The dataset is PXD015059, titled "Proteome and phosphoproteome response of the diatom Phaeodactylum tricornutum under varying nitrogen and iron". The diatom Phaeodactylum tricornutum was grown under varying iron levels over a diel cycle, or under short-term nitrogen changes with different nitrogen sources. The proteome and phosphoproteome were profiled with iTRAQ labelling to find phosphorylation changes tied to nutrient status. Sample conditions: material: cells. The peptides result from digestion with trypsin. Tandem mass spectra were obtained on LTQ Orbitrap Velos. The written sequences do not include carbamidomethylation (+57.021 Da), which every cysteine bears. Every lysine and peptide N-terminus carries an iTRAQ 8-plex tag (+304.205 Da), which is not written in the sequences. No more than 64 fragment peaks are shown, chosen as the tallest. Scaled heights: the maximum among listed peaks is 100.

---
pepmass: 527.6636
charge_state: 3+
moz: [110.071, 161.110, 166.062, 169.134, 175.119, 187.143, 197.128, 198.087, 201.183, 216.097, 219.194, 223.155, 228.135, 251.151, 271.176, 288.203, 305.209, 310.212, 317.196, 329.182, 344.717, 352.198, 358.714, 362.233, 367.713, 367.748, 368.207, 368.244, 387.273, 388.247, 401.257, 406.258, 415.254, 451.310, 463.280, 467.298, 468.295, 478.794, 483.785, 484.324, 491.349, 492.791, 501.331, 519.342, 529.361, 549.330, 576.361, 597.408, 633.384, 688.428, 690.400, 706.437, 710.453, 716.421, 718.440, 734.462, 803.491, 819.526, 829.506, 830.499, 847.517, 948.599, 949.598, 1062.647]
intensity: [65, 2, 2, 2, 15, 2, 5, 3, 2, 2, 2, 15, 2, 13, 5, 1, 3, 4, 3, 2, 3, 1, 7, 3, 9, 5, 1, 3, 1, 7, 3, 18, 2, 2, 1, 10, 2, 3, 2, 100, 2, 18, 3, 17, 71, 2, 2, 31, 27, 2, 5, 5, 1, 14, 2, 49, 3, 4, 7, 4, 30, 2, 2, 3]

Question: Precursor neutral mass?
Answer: 1579.969 Da, which is the difference m/z − 1.00728 multiplied by 3.

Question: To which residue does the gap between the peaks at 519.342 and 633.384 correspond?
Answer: The spacing of 114.042 matches asparagine (N), whose residue mass is 114.043.

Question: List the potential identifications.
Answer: TINTIHIPVIR
ID confidence: confident

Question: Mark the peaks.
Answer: 484.324 y4, 110.071 imm H, 734.462 y6, 597.408 y5, 847.517 b5, 633.384 b3, 492.791 b6++, 406.258 b1, 519.342 b2, 175.119 y1, 223.155 int IH-CO, 716.421 b4-H2O, 251.151 int IH, 467.298 y4-NH3, 829.506 b5-H2O, 271.176 y2-NH3, 197.128 int PV, 830.499 b5-NH3, 819.526 a5, 310.212 int IPV, 501.331 b2-H2O, 198.087 int NT-H2O, 1062.647 y9, 491.349 a2, 216.097 int NT, 228.135 int IN, 948.599 y8, 169.134 int PV-CO, 549.330 b7++, 483.785 b6-H2O++, 329.182 int INT, 387.273 y3, 288.203 y2, 352.198 int TIH

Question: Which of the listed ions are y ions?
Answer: y1, y2, y3, y4, y5, y6, y8 and y9.

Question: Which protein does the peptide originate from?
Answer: SSD domain-containing protein (PHATR_46867, B5Y414), residues 57 to 67.